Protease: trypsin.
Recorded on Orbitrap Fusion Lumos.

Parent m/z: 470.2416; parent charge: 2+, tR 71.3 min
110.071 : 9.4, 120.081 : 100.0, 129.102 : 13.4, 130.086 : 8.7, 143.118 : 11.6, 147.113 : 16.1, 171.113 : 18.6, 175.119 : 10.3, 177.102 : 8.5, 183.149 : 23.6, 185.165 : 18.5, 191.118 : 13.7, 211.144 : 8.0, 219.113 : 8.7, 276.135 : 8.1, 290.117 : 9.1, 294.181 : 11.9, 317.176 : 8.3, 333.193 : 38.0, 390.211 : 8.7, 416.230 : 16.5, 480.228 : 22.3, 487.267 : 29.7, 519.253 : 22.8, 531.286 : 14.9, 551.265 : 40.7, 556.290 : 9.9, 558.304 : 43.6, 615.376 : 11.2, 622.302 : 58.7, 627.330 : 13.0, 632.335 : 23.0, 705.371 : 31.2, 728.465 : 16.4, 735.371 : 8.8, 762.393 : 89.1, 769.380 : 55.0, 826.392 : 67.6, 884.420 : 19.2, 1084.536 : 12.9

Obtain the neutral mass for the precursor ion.
938.469 Da [(m/z − 1.00728) × 2].

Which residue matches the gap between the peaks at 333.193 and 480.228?
The gap amounts to 147.035; the matching residue is methionine (M) with oxidation at residue mass 147.035.

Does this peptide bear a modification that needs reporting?
Yes, the following: oxidation on M6.

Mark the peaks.
147.11 [y1+] | 333.19 [y2+] | 480.23 [y3+] | 551.27 [y4+] | 276.14 [y4++] | 622.30 [y5+] | 826.39 [y7+] | 171.11 [b2+] | 129.10 [y1-H2O+] | 130.09 [y1-NH3+] | 416.23 [y3-CH4SO+] | 487.27 [y4-CH4SO+] | 558.30 [y5-CH4SO+] | 705.37 [y6-CH4SO+] | 762.39 [y7-CH4SO+] | 143.12 [a2+] | 191.12 [int. FA-CO] | 219.11 [int. FA] | 290.12 [int. AAM[Oxidation]] | 120.08 [F immonium]

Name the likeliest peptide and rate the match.
LGFAAM[Oxidation]WK
Probability: 99%

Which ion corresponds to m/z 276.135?
The m/z 276.135 peak is y4++, meaning the last 4 residues (AMWK), charge 2+.

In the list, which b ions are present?
b2.

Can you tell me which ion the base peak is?
The ion F immonium accounts for m/z 120.081: the immonium ion of phenylalanine.

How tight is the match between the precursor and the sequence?
Error +0.3 ppm vs. calculated m/z 470.2415.